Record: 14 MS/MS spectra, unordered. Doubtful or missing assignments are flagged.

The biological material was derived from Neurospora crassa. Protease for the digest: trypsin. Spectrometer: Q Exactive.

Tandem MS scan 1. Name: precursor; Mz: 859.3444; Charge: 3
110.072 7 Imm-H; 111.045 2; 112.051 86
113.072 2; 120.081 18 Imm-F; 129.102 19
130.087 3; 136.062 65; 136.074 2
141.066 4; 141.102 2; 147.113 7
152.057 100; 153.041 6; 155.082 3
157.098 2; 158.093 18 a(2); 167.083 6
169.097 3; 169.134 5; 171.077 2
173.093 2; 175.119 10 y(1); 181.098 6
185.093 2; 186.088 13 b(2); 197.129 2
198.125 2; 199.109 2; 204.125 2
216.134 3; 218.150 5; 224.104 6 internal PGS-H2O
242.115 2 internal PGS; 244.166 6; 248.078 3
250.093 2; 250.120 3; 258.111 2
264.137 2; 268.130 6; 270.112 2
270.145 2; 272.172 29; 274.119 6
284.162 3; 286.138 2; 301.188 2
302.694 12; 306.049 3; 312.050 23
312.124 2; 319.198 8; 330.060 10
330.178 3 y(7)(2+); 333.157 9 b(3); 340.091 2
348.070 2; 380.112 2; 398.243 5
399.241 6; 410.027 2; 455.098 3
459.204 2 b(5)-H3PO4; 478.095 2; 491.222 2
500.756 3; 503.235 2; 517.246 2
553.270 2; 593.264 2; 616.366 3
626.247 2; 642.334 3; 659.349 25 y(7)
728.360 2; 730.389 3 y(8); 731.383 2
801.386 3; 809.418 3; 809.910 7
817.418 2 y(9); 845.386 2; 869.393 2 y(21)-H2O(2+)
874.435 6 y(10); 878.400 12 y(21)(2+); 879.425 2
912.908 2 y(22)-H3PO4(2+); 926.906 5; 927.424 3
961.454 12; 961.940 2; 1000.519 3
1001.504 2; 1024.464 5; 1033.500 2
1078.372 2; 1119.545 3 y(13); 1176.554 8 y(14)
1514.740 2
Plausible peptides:
* NAFGS[+79.9663]PS[+79.9663]PGSGSGHGSASGSAPGSATAR	85%
Error: -0.5 ppm
Protein: Nonsense-mediated mRNA decay factor (NCU00415, Q7RYP7)
Measured neutral mass: 2575.011 Da

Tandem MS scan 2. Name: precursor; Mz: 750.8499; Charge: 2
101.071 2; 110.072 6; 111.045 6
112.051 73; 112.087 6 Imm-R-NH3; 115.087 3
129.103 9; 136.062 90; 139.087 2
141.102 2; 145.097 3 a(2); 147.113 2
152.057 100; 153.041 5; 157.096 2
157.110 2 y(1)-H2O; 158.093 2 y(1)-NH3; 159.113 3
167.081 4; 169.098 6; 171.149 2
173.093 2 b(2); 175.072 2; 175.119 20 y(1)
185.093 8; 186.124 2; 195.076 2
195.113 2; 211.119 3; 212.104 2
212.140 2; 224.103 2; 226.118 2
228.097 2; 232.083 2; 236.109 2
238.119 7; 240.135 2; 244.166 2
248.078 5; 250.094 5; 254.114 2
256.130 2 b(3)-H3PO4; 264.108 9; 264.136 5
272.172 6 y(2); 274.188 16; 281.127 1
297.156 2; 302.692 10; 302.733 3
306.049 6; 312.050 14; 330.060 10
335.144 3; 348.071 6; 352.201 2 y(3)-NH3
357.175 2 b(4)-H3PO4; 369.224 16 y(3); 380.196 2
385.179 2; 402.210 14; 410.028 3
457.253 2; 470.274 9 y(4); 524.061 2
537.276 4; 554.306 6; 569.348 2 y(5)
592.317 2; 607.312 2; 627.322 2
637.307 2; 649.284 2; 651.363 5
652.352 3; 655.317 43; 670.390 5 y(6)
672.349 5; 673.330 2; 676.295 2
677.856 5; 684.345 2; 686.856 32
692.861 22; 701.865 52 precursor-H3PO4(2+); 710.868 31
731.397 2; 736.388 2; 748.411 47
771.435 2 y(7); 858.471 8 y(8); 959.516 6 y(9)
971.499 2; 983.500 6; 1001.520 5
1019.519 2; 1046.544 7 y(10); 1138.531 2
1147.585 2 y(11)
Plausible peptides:
* ATT[+79.9663]TSTSTTVTPPR	55%
* ATTT[+79.9663]STSTTVTPPR	40%
These differ only in where the modification sits.
Protein: Uncharacterized protein (NCU09370, V5IQW5)
Measured neutral mass: 1499.685 Da

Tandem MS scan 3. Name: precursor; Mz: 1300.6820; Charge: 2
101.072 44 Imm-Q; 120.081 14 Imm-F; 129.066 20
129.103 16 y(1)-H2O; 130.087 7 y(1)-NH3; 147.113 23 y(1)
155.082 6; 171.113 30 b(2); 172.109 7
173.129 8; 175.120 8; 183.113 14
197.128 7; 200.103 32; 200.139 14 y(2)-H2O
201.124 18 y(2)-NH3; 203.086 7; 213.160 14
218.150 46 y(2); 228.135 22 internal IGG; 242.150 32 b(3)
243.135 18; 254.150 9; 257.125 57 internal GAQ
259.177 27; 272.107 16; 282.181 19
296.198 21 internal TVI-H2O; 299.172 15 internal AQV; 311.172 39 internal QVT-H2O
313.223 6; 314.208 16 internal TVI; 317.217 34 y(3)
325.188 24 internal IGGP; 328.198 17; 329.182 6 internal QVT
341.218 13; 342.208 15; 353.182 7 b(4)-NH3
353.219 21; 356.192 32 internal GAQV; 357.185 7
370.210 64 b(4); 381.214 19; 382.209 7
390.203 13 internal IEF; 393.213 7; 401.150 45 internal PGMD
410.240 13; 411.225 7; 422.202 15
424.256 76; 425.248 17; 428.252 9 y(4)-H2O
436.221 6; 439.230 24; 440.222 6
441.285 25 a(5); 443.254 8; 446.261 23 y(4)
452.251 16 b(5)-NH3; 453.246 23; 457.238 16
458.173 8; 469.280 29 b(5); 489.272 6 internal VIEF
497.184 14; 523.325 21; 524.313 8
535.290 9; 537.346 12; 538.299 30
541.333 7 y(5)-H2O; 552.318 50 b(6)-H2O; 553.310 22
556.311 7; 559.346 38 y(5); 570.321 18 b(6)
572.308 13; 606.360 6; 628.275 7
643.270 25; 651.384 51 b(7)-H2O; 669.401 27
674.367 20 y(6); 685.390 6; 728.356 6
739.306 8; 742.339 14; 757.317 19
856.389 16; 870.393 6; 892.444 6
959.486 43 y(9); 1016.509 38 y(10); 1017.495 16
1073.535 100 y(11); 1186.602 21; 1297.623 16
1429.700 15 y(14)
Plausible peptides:
* LGAQVTVIEFLDQIGGPGMDLEVAK	99%
Error: -2.8 ppm
Protein: Dihydrolipoyl dehydrogenase (NCU02407, Q7S477)
Measured neutral mass: 2599.349 Da

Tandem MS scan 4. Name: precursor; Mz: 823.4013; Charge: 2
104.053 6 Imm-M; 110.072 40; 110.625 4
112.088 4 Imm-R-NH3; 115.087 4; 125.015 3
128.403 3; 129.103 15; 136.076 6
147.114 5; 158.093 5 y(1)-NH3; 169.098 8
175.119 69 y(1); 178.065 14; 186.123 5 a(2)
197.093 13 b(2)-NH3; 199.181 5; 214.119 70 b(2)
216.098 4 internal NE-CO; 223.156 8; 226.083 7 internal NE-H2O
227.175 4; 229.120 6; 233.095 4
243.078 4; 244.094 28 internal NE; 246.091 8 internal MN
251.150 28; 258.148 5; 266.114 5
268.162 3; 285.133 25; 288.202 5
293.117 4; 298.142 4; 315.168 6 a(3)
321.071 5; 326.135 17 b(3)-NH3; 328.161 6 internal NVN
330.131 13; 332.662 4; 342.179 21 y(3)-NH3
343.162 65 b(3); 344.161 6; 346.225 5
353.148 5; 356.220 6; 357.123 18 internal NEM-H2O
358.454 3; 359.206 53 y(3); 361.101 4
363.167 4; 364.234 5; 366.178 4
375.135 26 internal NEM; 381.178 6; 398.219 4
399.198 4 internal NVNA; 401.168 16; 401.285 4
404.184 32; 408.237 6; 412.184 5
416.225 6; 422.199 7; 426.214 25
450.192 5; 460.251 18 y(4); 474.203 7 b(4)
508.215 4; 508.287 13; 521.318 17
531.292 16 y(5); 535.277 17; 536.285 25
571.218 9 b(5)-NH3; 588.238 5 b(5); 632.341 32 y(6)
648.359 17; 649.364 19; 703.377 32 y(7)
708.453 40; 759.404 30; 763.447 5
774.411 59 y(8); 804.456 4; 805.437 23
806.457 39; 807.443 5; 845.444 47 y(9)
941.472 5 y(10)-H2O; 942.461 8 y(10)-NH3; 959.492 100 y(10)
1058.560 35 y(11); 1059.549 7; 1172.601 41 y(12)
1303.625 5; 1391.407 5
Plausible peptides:
* VNEMNVNAAATATPSR	99%
Error: -0.6 ppm
Protein: G2/M phase checkpoint control protein Sum2 (NCU03366, Q7RX24)
Measured neutral mass: 1644.788 Da

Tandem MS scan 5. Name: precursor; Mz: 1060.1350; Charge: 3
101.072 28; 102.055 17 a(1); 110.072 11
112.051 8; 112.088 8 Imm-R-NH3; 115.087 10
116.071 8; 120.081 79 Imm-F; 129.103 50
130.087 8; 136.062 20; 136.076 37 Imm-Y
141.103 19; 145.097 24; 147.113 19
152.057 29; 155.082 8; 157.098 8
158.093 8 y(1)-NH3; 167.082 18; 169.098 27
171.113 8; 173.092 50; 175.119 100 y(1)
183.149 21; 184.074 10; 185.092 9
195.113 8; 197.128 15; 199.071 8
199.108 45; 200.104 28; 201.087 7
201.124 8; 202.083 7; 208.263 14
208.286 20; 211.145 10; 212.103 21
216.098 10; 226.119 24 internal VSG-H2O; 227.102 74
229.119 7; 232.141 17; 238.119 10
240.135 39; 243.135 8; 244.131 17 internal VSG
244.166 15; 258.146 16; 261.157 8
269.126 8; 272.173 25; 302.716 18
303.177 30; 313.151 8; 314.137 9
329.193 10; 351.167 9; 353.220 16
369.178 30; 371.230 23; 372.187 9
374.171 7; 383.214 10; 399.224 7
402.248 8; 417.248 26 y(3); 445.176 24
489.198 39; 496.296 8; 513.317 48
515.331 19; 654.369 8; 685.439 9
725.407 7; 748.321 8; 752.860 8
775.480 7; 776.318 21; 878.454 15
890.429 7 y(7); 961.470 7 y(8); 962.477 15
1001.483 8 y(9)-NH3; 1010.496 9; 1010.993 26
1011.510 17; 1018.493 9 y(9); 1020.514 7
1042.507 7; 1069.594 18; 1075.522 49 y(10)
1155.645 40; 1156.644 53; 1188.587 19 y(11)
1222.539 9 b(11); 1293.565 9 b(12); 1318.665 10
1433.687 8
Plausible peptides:
* EYTRPSTANSDAAS[+79.9663]VSGSEIGGANPFDLER	40%
* EYTRPS[+79.9663]TANSDAASVSGSEIGGANPFDLER	15%
* EYTRPSTANSDAASVS[+79.9663]GSEIGGANPFDLER	10%
* EYT[+79.9663]RPSTANSDAASVSGSEIGGANPFDLER	10%
These differ only in where the modification sits.
Measured neutral mass: 3177.383 Da

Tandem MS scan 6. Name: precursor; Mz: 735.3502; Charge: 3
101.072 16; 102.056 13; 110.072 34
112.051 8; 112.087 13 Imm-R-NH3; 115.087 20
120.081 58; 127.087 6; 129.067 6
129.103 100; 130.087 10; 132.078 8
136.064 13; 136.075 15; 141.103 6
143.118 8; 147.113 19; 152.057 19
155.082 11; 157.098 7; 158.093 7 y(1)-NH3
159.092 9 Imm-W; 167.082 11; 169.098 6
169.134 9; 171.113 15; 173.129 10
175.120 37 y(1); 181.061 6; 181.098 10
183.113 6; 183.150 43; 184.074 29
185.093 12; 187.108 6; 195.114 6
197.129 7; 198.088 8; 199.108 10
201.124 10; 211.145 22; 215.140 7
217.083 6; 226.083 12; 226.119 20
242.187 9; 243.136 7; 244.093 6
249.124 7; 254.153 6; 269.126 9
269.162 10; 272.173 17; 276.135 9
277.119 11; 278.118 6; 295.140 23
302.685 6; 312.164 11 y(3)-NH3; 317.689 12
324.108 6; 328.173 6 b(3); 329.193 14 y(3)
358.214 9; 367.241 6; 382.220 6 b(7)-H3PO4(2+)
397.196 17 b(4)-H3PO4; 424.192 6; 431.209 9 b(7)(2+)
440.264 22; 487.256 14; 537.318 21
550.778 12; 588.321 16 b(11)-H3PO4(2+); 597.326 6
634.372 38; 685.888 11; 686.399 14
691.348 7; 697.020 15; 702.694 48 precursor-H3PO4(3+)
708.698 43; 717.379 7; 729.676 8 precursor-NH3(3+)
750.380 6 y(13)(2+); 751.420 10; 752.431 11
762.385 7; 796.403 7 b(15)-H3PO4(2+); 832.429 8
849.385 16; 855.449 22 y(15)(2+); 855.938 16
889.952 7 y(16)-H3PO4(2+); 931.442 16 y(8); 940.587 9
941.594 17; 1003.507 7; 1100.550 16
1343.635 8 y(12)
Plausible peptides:
* NGRS[+79.9663]PLRPLSDSNTNWPGR	90%
Error: +0.2 ppm
Protein: Uncharacterized protein (NCU10232, A7UW03)
Measured neutral mass: 2203.029 Da

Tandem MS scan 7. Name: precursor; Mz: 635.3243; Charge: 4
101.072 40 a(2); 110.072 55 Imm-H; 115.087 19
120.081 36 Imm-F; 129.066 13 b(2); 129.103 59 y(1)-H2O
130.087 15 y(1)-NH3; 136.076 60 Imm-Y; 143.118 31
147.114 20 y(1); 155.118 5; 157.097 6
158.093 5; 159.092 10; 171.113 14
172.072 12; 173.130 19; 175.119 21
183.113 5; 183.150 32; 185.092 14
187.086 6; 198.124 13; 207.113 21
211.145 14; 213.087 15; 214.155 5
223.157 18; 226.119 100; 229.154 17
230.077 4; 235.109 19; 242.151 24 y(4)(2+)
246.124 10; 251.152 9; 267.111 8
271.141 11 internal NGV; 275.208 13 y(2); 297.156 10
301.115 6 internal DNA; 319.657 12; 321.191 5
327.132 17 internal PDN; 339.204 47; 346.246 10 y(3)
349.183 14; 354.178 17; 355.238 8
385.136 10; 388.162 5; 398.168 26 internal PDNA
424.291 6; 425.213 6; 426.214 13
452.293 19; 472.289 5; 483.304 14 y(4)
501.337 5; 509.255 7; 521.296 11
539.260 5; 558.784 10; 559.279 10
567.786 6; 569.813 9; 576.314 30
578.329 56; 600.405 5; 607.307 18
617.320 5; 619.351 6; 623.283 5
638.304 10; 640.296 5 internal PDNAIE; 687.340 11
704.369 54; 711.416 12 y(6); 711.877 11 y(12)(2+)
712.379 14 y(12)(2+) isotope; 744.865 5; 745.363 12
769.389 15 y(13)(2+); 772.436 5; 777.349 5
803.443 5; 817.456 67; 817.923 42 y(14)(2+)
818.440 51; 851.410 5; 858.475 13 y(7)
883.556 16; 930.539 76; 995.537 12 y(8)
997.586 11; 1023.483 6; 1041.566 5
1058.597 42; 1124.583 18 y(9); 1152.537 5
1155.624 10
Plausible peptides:
* GANGVAYASLPDNAIEHFVEHAKK	99%
Error: +0.7 ppm
Protein: Pyruvate carboxylase (suc, Q7SHV6)
Measured neutral mass: 2537.268 Da

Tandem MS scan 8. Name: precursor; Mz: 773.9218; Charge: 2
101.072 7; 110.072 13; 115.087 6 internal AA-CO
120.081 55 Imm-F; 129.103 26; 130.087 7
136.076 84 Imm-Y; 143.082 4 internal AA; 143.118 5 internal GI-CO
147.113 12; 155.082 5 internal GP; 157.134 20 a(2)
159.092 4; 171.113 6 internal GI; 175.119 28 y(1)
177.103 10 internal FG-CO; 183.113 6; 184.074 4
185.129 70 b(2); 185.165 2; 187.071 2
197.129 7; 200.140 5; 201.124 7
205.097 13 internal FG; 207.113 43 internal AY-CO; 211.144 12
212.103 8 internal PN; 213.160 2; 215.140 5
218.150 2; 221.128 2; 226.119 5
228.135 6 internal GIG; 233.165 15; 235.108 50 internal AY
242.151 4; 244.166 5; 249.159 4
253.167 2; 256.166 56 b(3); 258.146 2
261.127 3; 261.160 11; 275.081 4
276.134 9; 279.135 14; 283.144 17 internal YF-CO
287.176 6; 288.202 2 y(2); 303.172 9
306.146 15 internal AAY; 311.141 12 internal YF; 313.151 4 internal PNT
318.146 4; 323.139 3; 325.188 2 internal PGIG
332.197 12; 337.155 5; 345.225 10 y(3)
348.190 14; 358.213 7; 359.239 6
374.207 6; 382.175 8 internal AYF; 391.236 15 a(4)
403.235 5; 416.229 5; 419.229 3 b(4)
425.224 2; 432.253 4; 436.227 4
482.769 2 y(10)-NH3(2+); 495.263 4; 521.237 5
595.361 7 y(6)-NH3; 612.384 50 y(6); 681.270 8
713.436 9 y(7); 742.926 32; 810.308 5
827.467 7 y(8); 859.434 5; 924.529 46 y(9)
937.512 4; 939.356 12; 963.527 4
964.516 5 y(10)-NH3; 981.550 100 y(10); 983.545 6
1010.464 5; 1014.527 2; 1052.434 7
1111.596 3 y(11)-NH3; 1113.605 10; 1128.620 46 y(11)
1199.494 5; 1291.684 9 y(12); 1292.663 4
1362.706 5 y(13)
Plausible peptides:
* LAAYFGPNTPGIGIR	99%
Error: -0.8 ppm
Protein: ditrans,polycis-polyprenyl diphosphate synthase [(2E,6E)-farnesyldiphosphate specific] (NCU09312, Q1K901)
Measured neutral mass: 1545.829 Da

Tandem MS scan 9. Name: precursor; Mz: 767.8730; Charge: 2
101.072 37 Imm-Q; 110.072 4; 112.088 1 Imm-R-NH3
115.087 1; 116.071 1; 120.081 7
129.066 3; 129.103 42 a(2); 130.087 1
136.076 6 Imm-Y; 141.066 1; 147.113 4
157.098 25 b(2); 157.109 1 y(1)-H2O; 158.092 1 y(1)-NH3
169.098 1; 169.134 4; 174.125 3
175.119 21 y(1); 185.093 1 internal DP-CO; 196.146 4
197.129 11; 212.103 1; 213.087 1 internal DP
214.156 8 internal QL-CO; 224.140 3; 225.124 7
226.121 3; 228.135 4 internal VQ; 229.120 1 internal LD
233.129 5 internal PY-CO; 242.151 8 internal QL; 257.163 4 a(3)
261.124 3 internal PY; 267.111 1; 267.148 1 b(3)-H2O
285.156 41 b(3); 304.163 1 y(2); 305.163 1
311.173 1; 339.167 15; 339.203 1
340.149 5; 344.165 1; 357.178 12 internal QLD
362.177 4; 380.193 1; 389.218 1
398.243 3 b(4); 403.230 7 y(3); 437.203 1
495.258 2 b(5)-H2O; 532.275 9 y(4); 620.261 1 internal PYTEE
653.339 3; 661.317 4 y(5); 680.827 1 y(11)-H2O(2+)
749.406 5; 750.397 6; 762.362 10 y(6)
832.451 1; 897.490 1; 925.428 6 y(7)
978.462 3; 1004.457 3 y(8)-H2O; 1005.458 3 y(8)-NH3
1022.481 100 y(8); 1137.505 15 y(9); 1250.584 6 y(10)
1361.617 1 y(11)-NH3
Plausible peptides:
* GVQLDPYTEEVER	99%
Error: +0.2 ppm
Protein: DUF221 domain-containing protein (NCU06986, V5INW6)
Measured neutral mass: 1533.731 Da

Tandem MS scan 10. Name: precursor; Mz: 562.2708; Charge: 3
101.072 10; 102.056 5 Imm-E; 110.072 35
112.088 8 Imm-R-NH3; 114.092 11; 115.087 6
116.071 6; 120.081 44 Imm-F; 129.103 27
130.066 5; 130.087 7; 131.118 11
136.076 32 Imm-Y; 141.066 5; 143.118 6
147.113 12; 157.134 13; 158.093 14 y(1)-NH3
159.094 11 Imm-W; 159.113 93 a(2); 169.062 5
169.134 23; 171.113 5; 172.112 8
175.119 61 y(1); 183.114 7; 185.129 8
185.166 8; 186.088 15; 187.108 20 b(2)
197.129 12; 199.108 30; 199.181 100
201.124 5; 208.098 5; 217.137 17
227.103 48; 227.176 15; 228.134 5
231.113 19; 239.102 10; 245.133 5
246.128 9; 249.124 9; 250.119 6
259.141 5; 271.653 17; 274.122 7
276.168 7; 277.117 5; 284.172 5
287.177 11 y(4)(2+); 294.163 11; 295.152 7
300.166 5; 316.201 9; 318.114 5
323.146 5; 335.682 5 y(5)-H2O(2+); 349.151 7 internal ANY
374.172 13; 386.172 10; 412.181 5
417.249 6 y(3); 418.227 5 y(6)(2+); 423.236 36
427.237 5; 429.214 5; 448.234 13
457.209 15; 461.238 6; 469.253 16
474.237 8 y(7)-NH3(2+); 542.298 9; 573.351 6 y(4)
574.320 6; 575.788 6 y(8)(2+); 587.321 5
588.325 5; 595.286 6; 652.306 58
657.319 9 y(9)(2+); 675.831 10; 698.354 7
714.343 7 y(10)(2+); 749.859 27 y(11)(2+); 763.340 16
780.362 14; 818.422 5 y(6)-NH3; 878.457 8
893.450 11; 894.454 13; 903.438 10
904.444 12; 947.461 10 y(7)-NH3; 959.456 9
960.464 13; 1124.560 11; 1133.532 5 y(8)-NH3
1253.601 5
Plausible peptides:
* SVANYWEFDRLER	99%
Error: -5.9 ppm
Protein: Gasdermin-like protein rcd-1-1 (rcd-1-1, Q7SBA0)
Measured neutral mass: 1683.791 Da

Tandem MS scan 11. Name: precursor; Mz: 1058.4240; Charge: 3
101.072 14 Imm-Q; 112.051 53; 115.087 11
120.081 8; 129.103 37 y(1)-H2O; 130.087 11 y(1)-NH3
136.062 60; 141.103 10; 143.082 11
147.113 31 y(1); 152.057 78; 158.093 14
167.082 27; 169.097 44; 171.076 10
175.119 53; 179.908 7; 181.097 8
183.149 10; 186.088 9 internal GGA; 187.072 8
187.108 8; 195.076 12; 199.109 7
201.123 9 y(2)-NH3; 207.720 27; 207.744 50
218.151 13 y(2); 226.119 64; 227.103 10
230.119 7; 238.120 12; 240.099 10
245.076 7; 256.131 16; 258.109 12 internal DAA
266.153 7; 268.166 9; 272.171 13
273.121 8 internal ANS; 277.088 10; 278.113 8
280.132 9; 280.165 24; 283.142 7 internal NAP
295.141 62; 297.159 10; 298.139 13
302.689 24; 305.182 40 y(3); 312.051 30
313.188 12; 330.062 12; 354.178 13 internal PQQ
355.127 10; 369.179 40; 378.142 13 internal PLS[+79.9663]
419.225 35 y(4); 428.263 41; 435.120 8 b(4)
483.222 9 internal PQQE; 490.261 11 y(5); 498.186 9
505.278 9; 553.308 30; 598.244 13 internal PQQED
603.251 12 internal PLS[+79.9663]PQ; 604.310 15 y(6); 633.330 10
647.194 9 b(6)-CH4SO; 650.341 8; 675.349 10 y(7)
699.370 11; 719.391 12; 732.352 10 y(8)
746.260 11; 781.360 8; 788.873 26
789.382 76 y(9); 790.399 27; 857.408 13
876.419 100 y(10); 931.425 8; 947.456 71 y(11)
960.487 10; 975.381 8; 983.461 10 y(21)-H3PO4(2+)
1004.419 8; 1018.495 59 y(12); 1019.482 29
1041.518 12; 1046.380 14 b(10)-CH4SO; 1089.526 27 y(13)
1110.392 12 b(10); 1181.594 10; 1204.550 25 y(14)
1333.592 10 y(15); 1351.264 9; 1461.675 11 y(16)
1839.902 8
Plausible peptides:
* M[+15.9949]GDDM[+15.9949]EVDNAPLS[+79.9663]PQQEDAAASGGANANSAK	99%
Error: -3.0 ppm
Protein: Y14 protein (NCU03226, Q7SGU3)
Measured neutral mass: 3172.250 Da

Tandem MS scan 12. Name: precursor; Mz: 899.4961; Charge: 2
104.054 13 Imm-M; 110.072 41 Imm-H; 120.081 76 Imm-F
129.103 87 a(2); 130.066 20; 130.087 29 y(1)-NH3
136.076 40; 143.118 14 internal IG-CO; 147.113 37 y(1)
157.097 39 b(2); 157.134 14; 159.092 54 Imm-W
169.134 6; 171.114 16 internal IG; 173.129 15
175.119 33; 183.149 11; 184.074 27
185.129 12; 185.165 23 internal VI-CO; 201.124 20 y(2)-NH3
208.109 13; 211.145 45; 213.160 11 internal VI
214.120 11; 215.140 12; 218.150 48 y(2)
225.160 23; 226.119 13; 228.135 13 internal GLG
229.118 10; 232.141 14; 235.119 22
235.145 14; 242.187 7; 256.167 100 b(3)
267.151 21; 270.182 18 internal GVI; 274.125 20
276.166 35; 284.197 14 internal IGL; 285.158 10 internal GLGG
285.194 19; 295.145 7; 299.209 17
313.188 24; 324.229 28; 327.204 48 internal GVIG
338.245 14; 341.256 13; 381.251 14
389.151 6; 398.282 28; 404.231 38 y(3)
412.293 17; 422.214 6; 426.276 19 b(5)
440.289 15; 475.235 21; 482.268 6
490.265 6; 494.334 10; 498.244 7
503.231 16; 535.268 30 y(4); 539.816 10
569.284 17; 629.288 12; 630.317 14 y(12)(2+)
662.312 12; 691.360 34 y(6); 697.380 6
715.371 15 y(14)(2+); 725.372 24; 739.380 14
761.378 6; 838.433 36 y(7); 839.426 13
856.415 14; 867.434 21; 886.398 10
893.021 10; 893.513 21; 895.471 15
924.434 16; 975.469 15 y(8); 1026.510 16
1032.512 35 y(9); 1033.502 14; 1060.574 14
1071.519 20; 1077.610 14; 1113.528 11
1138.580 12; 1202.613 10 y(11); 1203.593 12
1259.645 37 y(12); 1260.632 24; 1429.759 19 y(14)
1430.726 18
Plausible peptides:
* VGVIGLGGLGHFGVMWAK	99%
Error: +0.9 ppm
Protein: alcohol dehydrogenase (NADP(+)) (NCU08402, Q7SC51)
Measured neutral mass: 1796.978 Da

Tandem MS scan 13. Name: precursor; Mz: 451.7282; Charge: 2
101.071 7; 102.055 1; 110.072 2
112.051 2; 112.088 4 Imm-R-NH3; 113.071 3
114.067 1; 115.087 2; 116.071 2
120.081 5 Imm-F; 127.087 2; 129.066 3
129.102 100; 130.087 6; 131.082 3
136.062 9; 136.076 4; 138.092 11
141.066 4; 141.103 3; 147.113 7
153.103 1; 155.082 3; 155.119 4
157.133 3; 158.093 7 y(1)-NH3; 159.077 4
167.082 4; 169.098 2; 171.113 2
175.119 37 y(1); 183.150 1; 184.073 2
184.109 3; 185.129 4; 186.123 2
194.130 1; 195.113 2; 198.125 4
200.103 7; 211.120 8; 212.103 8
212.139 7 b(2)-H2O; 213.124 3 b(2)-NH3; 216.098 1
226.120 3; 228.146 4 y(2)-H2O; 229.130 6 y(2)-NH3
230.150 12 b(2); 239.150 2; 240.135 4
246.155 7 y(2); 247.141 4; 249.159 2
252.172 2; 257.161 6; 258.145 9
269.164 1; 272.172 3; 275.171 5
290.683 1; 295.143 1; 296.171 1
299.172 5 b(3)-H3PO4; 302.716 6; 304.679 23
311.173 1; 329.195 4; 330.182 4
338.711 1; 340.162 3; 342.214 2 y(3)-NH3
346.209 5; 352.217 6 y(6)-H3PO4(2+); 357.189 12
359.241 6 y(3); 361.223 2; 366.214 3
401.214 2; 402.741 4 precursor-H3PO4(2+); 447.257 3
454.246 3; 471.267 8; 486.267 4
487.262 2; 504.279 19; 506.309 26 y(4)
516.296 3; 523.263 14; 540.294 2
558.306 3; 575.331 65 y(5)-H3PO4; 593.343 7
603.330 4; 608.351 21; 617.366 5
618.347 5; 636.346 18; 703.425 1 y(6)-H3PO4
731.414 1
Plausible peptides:
* TKS[+79.9663]FLAR	98%
Error: -0.5 ppm
Protein: P-type Na(+) transporter (NCU07966, Q7S919)
Measured neutral mass: 901.442 Da

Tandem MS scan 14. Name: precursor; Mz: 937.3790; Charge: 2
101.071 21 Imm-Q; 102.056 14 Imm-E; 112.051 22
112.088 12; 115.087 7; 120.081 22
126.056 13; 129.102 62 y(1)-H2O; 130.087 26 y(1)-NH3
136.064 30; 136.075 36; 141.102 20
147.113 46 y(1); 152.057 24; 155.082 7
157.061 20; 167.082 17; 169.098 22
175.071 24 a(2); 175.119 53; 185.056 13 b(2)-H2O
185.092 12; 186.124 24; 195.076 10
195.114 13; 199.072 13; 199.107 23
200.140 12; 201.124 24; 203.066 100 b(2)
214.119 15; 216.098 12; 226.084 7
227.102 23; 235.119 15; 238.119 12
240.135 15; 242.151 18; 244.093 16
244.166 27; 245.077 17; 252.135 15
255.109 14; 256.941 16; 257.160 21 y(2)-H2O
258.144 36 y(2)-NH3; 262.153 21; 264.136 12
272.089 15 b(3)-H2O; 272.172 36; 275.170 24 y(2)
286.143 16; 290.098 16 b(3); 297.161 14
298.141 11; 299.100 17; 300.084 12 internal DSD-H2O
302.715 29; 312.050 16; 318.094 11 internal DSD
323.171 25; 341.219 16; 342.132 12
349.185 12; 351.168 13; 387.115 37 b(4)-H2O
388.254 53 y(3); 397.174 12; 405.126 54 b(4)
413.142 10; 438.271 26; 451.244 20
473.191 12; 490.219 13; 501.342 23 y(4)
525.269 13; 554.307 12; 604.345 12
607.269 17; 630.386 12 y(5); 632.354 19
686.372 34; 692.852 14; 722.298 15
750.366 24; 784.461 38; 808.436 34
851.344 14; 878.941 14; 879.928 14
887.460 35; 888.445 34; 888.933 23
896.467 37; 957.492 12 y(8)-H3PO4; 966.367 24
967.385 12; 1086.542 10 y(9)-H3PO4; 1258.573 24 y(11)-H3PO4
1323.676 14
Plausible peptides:
* SDSDLGDES[+79.9663]EEEILQK	99%
Error: -4.2 ppm
Protein: Nucleolar GTP-binding protein 1 (NCU05289, Q7S908)
Measured neutral mass: 1872.743 Da